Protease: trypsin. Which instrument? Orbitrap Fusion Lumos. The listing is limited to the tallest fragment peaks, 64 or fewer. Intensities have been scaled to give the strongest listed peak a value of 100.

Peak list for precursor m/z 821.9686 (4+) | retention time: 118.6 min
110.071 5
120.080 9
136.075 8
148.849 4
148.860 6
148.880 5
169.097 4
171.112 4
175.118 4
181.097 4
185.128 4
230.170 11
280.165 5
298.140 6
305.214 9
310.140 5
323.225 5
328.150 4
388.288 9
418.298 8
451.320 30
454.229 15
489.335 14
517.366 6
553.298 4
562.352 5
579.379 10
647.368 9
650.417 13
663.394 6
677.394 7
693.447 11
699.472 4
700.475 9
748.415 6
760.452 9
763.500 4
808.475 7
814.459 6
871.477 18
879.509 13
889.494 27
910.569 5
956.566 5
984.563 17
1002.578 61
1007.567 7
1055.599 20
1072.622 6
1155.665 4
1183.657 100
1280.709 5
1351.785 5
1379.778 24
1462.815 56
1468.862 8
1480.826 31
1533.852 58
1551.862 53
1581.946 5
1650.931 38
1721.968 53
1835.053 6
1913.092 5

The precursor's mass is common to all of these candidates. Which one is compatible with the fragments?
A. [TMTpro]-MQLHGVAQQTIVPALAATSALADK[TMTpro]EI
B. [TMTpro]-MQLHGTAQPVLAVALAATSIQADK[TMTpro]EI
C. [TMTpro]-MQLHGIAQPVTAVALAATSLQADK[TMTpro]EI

C, sequence [TMTpro]-MQLHGIAQPVTAVALAATSLQADK[TMTpro]EI. The b and y ion matches total 6 for A, 13 for B and 17 for C.

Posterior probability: 0.99
Assignments: 693.447 [y3] | 808.475 [y4] | 879.509 [y5] | 1007.567 [y6] | 677.394 [b3] | 814.459 [b4] | 871.477 [b5] | 984.563 [b6] | 1055.599 [b7] | 1183.657 [b8] | 1280.709 [b9] | 1379.778 [b10] | 1480.826 [b11] | 1551.862 [b12] | 1650.931 [b13] | 1721.968 [b14] | 1835.053 [b15] | 1462.815 [b11-H2O] | 1533.852 [b12-H2O] | 956.566 [a6] | 1155.665 [a8] | 1351.785 [a10] | 171.112 [int GI] | 185.128 [int IA] | 562.352 [int K[TMTpro]E] | 748.415 [int ADK[TMTpro]E] | 110.071 [H immonium] | 305.214 [tag ion]